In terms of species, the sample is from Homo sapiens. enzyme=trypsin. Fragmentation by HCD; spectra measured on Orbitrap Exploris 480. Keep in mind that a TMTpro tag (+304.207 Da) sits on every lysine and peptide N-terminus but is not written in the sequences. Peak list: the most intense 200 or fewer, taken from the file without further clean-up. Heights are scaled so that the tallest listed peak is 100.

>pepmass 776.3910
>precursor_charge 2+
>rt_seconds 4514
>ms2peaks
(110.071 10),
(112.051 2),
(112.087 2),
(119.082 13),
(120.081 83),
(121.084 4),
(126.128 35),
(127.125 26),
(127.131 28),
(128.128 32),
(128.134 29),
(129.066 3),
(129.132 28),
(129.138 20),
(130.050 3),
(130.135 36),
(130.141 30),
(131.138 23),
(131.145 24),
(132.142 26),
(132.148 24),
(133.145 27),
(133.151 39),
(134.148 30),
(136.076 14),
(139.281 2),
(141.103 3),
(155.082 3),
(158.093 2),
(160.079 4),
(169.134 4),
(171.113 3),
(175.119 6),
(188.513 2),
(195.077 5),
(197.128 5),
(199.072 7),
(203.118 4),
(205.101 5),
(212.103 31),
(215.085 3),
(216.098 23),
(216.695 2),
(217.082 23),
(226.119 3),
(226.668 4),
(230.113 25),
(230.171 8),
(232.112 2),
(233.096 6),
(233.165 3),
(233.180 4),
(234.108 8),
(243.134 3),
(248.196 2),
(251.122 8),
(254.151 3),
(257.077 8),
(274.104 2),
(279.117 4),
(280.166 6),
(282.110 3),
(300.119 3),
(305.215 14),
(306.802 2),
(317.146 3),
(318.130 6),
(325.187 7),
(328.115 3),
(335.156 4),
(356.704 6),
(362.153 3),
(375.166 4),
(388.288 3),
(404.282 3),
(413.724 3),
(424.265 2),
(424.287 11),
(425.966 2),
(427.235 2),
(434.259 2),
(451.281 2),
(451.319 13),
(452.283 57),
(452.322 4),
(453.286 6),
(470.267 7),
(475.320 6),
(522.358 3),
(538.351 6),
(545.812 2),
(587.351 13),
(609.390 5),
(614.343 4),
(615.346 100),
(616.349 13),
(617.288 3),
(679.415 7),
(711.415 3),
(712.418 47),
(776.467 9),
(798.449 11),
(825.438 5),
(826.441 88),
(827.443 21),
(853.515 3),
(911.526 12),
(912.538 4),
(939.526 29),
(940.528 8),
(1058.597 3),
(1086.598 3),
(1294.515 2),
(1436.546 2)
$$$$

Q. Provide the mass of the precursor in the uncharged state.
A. 1550.767 Da = 2 × (m/z − 1.00728).

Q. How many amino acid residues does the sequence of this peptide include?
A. Its length is 10 residues.

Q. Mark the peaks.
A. 234.108 [y2], 335.156 [y3], 452.283 [b1], 615.346 [b2], 826.441 [b4], 939.526 [b5], 1086.598 [b6], 216.098 [y2-H2O], 217.082 [y2-NH3], 317.146 [y3-H2O], 318.130 [y3-NH3], 424.287 [a1], 587.351 [a2], 798.449 [a4], 911.526 [a5], 1058.597 [a6], 205.101 [MT-CO internal], 212.103 [PN internal], 215.085 [MT-H2O internal], 230.113 [TQ internal], 233.096 [MT internal], 251.122 [FM-CO internal], 279.117 [FM internal], 325.187 [PNL internal], 375.166 [YPN internal], 120.081 [imm. F], 136.076 [imm. Y], 305.215 [whole tag], 126.128 [tag reporter], 127.125 [tag reporter], 127.131 [tag reporter], 128.128 [tag reporter], 128.134 [tag reporter], 129.132 [tag reporter], 129.138 [tag reporter], 130.135 [tag reporter], 130.141 [tag reporter], 131.138 [tag reporter], 131.145 [tag reporter], 132.142 [tag reporter], 132.148 [tag reporter], 133.145 [tag reporter], 133.151 [tag reporter], 134.148 [tag reporter], 121.084 [imm. F isotope], 453.286 [b1 isotope], 616.349 [b2 isotope], 827.443 [b4 isotope], 940.528 [b5 isotope]

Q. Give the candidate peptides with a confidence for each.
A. FYPNLFMTQS
Posterior probability: 0.99

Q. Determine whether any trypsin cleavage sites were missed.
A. None.

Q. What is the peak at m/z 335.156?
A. m/z 335.156 represents y3, namely the last 3 residues (TQS), charge 1+.

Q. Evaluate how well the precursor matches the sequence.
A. theoretical_mz=776.3955; error=-5.8 ppm.

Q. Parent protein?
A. Vacuolar protein-sorting-associated protein 36 (VPS36, Q86VN1), residues 377 to 386.